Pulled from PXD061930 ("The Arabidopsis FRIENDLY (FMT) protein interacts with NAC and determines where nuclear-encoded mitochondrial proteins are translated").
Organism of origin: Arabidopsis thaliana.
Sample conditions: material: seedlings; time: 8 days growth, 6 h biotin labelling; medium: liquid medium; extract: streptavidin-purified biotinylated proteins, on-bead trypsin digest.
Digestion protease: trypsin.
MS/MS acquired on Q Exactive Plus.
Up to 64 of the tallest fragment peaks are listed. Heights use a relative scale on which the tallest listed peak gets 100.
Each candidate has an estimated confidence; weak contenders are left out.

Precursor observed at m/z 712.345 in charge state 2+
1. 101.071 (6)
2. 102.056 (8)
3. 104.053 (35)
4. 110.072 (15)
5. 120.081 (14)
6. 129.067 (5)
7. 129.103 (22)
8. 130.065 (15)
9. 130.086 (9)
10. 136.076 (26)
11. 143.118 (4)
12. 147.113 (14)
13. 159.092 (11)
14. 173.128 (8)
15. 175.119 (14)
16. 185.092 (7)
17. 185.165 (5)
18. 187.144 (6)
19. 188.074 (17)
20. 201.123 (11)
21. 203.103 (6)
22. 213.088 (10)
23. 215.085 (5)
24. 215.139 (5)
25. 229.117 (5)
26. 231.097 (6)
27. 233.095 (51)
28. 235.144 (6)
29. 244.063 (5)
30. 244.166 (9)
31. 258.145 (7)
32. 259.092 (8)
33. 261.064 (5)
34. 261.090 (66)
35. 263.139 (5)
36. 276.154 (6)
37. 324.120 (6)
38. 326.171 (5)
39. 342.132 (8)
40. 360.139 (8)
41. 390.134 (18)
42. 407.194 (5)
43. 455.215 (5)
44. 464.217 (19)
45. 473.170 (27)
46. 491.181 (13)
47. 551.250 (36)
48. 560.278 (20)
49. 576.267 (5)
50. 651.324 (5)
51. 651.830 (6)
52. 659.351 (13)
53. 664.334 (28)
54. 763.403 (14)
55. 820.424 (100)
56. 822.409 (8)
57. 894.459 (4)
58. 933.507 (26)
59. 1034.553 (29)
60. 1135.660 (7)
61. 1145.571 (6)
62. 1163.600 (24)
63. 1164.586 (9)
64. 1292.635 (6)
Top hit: MEETIGVISGMEK
Assignment confidence: very high, 99%
PTMs: none; Matched intensity: 70%; Cleavages seen: 12 of 12; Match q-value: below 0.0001; Order taken from the database: none
Assignments:
* 147.113 = y1
* 276.154 = y2
* 407.194 = y3
* 464.217 = y4
* 551.250 = y5
* 664.334 = y6
* 763.403 = y7
* 820.424 = y8
* 933.507 = y9
* 1034.553 = y10
* 1163.600 = y11
* 1292.635 = y12
* 261.090 = b2
* 390.134 = b3
* 491.181 = b4
* 129.103 = y1-H2O
* 130.086 = y1-NH3
* 258.145 = y2-H2O
* 473.170 = b4-H2O
* 233.095 = a2
* 173.128 = internal IS-CO
* 187.144 = internal TI-CO
* 201.123 = internal IS
* 203.103 = internal ET-CO
* 213.088 = internal ET-H2O
* 215.139 = internal TI
* 231.097 = internal ET
* 259.092 = internal EE
* 342.132 = internal EET-H2O
* 360.139 = internal EET
* 102.056 = immonium E
* 104.053 = immonium M